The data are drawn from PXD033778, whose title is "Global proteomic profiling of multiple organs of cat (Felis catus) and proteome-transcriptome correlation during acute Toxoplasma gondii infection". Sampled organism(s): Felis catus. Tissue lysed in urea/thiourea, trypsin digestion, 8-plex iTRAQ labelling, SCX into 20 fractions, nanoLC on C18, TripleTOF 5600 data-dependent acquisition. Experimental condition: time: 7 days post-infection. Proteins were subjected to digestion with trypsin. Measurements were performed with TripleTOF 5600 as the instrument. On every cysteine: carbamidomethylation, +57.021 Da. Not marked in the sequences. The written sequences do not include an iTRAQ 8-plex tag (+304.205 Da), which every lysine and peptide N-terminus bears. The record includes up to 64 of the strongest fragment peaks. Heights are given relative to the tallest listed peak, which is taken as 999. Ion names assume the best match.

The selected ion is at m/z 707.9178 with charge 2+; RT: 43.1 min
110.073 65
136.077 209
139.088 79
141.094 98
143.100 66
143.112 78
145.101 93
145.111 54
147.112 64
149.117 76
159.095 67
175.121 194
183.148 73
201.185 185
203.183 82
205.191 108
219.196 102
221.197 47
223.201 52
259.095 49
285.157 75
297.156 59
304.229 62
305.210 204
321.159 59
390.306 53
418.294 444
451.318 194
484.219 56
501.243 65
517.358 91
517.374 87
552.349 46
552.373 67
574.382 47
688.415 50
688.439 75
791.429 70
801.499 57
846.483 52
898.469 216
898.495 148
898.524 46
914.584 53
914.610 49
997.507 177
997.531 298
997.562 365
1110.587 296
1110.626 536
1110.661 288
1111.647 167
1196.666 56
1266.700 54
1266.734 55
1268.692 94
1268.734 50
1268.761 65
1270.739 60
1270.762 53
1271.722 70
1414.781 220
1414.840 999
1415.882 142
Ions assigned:
418.294  b1
997.531  y8
898.469  y7
136.077  immonium Y
305.210  whole tag
175.121  y1
517.358  b2
688.439  b4
501.243  y3
321.159  y2-NH3
801.499  b5
484.219  y3-NH3
390.306  a1
914.610  b6
574.382  b3
Possible sequences:
#1 IVGNLLYYR, 0.99
PTMs: only the fixed ones
Molecular formula: C60[13C]7H107N16[15N]O16
Calculated monoisotopic mass: 1413.8287 Da
Mass error: -5.4 ppm
Matched intensity: 25%
Bond coverage: 7 of 8
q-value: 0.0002
Protein match: IQ motif containing GTPase activating protein 2 (IQGAP2, A0ABI7Z515)
Location: 1147-1155
Neutral mass: 1413.821 Da